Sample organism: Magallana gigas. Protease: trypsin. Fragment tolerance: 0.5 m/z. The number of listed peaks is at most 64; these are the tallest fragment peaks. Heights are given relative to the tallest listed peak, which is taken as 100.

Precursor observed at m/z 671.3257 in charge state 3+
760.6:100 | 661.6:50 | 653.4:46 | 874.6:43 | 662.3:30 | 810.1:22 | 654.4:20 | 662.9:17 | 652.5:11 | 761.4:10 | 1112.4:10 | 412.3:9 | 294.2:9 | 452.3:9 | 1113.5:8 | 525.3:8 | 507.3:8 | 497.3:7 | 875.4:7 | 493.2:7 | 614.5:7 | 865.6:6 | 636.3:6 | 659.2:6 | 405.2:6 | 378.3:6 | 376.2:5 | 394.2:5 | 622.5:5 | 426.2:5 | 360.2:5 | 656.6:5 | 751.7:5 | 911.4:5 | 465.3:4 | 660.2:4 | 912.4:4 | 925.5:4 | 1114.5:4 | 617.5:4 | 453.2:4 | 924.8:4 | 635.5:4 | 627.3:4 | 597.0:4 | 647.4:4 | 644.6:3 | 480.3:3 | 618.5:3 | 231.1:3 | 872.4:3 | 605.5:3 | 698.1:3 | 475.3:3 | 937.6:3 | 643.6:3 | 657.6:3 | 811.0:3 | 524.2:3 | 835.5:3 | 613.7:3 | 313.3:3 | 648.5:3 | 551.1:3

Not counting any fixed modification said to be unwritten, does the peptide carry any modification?
None.

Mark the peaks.
497.3 -> y4+, 597.0 -> y10++, 760.6 -> y13++, 810.1 -> y14++, 874.6 -> y15++, 394.2 -> b3+, 493.2 -> b4+, 661.6 -> b11++, 480.3 -> y4-NH3+, 376.2 -> b3-H2O+, 652.5 -> b11-H2O++

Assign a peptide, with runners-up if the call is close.
YTEVPDDEERSPPPKPR
Confidence in the match: 99%

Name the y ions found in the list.
y4, y10, y13, y14 and y15.

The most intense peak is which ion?
mz=760.6; ion=y13++; description=the last 13 residues (PDDEERSPPPKPR), charge 2+

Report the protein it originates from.
LEM domain-containing protein (A0A8W8LRI5), residues 58 to 74; number of other genes with the same peptide: 1.